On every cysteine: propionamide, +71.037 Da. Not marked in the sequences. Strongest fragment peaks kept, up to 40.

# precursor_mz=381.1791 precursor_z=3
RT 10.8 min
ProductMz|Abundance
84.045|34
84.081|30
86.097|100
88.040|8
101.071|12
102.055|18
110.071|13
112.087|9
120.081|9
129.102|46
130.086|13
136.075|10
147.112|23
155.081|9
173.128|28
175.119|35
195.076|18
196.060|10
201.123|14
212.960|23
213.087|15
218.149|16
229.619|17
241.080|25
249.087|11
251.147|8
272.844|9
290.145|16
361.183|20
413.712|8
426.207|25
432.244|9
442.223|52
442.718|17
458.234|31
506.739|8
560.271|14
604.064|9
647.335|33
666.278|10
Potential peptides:
1. EEGPRDPADR, very high
Modified residues: none
Precursor mass error: -0.4 ppm
Explained intensity: 39%
Bond coverage: 7 of 9
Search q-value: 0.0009
From protein: Pleckstrin homology and RhoGEF domain containing G3 (PLEKHG3, A0A3Q1LML1)
Protein positions: 1318-1327
Protein's organism: Bos taurus
Precursor neutral mass: 1140.515 Da
Order not fixed by the main ion series: P4-D6
Peak annotations:
84.045	imm. E-H2O
88.040	imm. D
102.055	a1
112.087	imm. R-NH3
175.119	y1
229.619	y4^2+
241.080	b2-H2O
290.145	y2
361.183	y3
413.712	y7^2+
426.207	GPRD internal
442.223	y8^2+
458.234	y4
506.739	y9^2+
666.278	b6-H2O

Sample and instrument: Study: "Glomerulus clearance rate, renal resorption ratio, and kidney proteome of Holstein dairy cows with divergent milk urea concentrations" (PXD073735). The sample was obtained from Bos taurus. Conditions of this sample: strain: German Holstein; material: kidney cortex and medulla; medium: total mixed ration, 15% crude protein. enzyme=trypsin. Acquisition was done on Q Exactive HF.